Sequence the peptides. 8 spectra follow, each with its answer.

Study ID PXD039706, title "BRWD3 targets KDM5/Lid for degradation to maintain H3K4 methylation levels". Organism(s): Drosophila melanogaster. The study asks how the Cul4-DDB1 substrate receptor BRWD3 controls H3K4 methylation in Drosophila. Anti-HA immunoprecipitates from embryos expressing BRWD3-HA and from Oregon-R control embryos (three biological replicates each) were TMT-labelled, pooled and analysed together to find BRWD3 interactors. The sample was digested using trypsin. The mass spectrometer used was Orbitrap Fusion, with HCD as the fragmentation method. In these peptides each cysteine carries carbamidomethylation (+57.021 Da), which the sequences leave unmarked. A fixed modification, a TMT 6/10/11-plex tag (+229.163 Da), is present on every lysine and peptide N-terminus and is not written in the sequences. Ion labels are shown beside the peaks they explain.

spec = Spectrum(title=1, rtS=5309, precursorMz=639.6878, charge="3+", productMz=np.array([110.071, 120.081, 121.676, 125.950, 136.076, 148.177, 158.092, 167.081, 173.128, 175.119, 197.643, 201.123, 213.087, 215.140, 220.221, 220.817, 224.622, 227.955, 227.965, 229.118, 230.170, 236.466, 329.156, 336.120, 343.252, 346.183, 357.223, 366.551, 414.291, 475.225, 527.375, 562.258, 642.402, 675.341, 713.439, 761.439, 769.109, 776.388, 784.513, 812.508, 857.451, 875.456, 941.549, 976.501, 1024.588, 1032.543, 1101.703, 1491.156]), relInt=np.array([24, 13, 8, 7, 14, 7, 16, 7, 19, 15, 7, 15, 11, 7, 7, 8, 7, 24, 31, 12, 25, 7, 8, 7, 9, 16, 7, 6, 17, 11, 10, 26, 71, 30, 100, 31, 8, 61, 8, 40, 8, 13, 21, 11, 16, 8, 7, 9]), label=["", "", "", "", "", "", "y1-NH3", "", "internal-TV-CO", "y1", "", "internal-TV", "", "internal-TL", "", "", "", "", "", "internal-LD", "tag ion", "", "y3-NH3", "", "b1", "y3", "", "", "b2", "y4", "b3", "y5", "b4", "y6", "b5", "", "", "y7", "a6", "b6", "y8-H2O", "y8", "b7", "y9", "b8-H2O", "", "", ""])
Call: IALDAVETVTLSENGR 0.99
Elemental formula: C79[13C]4H142N21[15N]O29 | Calculated monoisotopic mass: 1916.0418 Da | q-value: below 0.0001 | Species: Drosophila melanogaster

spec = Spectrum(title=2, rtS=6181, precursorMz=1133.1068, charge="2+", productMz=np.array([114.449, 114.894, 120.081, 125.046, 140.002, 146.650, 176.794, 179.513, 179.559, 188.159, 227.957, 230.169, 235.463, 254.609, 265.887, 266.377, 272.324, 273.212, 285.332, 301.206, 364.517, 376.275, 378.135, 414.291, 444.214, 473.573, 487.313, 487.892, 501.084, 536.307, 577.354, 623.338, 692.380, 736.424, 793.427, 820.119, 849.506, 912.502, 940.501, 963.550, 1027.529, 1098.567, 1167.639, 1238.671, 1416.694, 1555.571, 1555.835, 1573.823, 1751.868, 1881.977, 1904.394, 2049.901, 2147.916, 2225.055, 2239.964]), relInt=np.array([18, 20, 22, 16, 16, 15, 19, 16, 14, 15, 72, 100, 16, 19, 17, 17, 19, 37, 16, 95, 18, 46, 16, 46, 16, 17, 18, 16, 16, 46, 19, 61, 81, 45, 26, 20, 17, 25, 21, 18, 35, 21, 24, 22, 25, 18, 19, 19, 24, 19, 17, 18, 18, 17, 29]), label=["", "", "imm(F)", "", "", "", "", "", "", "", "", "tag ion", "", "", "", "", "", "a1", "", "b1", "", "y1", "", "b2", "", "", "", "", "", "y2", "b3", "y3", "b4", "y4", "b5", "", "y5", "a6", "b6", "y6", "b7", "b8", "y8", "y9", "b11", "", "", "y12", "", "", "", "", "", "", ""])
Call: AIYDTFSAFGNILSCK 0.99
Elemental formula: C98[13C]8H163N21[15N]2O29S | Calculated monoisotopic mass: 2264.1917 Da | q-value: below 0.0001 | Species: Drosophila melanogaster

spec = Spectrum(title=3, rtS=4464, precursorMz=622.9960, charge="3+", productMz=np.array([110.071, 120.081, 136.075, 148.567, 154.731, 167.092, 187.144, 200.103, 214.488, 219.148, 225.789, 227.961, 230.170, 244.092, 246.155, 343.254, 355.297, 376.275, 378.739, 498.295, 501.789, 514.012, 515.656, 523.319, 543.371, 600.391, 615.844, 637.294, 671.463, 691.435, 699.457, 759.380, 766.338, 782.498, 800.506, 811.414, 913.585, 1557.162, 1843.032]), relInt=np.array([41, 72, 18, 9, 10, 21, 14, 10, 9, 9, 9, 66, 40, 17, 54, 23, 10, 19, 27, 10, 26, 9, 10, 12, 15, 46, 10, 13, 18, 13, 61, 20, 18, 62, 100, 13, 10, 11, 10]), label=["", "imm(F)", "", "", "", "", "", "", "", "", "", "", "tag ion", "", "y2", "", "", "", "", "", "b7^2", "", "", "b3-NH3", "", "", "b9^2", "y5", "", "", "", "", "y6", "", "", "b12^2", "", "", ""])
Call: RGPPFAFVEFEDAR 0.90
Elemental formula: C84[13C]4H128N21[15N]O23 | Calculated monoisotopic mass: 1865.9627 Da | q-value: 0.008 | Species: Drosophila melanogaster

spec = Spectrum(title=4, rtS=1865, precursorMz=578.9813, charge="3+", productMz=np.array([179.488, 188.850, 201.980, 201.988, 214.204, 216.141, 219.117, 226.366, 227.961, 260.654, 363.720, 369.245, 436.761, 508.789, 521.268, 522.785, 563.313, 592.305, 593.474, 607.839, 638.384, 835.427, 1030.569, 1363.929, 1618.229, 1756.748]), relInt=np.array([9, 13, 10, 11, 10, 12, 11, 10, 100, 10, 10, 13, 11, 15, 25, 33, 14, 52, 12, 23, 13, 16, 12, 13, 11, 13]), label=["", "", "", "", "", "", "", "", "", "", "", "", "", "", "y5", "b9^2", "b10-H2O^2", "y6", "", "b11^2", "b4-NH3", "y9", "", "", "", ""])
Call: RPATSGTGSVASSTAR 0.90
Elemental formula: C67[13C]4H124N23[15N]O26 | Calculated monoisotopic mass: 1733.9223 Da | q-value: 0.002 | Species: Drosophila melanogaster

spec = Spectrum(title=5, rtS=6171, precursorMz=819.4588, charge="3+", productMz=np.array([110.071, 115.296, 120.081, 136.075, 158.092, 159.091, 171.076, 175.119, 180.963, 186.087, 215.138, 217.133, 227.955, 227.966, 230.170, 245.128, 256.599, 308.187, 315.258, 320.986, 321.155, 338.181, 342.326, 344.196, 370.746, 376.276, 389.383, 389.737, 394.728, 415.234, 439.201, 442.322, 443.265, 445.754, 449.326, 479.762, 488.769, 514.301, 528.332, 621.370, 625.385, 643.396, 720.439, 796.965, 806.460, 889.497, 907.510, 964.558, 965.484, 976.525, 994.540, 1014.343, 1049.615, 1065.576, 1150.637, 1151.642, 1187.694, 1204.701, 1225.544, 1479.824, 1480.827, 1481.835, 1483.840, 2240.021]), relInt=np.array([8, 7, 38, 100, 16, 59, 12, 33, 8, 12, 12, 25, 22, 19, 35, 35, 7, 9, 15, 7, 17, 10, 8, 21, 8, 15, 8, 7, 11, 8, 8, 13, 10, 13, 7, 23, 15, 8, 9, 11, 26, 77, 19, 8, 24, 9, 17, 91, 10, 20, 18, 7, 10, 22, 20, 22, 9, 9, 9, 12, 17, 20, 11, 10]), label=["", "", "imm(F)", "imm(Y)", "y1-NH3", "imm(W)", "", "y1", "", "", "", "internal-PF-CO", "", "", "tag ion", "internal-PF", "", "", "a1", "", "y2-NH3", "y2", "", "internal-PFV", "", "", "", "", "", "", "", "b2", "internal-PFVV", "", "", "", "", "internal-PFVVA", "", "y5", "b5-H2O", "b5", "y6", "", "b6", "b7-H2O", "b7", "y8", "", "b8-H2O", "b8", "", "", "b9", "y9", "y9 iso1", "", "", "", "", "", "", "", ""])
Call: IVGGSYTSALQWPFVVAIYR 0.99
Elemental formula: C115[13C]4H179N26[15N]O29 | Calculated monoisotopic mass: 2455.3467 Da | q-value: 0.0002 | Species: Drosophila melanogaster

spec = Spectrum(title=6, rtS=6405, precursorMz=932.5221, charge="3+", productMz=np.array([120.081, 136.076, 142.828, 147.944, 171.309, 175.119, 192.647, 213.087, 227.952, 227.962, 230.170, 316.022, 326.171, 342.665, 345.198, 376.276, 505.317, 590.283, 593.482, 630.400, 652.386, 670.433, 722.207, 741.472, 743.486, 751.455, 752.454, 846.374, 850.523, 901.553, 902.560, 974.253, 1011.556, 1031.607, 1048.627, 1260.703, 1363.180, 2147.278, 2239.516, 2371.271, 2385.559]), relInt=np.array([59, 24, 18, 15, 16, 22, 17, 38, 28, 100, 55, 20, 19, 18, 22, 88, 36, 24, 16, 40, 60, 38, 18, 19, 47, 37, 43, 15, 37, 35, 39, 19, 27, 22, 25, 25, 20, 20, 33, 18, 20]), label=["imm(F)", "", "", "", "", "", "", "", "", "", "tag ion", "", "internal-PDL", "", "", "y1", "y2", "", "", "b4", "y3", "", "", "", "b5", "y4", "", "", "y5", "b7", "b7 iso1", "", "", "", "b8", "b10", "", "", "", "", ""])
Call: SISLLGTFPDLGTDDAIVVFEK 0.90
Elemental formula: C123[13C]8H209N25[15N]2O39 | Calculated monoisotopic mass: 2794.5410 Da | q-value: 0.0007 | Species: Drosophila melanogaster

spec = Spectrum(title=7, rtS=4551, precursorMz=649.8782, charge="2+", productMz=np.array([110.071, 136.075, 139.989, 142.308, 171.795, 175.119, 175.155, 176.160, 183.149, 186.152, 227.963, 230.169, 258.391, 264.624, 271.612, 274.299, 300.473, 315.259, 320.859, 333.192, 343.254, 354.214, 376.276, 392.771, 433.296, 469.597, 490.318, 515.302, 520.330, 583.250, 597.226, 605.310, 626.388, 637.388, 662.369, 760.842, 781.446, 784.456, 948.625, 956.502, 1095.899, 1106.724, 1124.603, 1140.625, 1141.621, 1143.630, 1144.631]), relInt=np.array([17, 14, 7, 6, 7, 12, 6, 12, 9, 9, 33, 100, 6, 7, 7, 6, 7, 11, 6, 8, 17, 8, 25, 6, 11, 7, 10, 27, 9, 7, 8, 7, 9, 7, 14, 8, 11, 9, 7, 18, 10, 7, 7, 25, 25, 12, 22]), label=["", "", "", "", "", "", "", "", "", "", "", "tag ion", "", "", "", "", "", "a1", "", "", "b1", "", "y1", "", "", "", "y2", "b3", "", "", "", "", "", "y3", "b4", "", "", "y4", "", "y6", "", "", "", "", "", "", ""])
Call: IGDFFNK 0.98
Elemental formula: C56[13C]8H97N11[15N]2O15 | Calculated monoisotopic mass: 1297.7436 Da | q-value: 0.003 | Species: Drosophila melanogaster

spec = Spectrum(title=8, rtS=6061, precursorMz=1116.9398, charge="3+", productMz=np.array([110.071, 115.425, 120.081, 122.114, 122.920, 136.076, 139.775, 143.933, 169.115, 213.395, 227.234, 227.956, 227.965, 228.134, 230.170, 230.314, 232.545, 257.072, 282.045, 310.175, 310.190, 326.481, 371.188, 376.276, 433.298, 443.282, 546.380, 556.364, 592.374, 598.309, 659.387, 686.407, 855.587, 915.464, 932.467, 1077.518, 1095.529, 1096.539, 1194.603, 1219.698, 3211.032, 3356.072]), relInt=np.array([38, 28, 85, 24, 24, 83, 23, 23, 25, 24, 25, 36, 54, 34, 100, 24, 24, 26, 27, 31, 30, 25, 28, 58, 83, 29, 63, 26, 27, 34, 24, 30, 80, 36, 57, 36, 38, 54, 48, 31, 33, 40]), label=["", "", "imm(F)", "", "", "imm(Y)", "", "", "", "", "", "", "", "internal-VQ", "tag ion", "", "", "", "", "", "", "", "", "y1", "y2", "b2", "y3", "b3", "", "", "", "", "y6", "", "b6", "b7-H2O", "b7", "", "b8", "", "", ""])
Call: NVIECSYVQSTVTEATFFSTPLVLGK 0.90
Elemental formula: C146[13C]8H244N32[15N]2O46S | Calculated monoisotopic mass: 3347.7729 Da | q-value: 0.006 | Species: Drosophila melanogaster